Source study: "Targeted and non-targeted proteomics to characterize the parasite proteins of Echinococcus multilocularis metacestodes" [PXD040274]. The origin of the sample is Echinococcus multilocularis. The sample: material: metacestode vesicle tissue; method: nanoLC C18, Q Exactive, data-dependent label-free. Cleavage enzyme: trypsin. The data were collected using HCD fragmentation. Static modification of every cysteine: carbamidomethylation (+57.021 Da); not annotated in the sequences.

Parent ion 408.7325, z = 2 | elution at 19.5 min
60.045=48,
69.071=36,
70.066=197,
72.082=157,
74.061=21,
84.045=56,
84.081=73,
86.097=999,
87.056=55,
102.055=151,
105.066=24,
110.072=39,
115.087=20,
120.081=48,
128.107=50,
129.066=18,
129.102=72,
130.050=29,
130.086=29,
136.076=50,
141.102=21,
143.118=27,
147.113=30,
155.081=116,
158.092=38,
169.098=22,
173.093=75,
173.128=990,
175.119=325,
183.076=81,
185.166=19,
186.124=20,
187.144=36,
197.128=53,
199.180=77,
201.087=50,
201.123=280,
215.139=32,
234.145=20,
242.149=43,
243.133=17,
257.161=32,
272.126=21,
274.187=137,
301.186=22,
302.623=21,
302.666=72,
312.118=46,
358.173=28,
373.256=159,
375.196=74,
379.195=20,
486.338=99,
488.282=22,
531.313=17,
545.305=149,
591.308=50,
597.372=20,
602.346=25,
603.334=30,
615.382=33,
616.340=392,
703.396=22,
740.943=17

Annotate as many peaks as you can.
y1 175.12, y3 375.20, y4 488.28, y5 545.31, y6 616.34, b2 201.12, y1-NH3 158.09, y3-NH3 358.17, a1 60.05, a2 173.13, int. AG 129.07, int. AE-CO 173.09, int. AE-H2O 183.08, int. AE 201.09, int. IAG 242.15, Imm-E-H2O 84.05, Imm-L/I 86.10, Imm-E 102.06

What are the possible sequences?
SIAGIAER
Estimated confidence: very strong, 98%

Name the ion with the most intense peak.
At m/z 86.097 the ion is Imm-L/I, which denotes the immonium ion of leucine or isoleucine.

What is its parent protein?
Zinc finger protein ZPR1 (EmuJ_001174200, A0A068XU65), residues 280 to 287.

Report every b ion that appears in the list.
b2.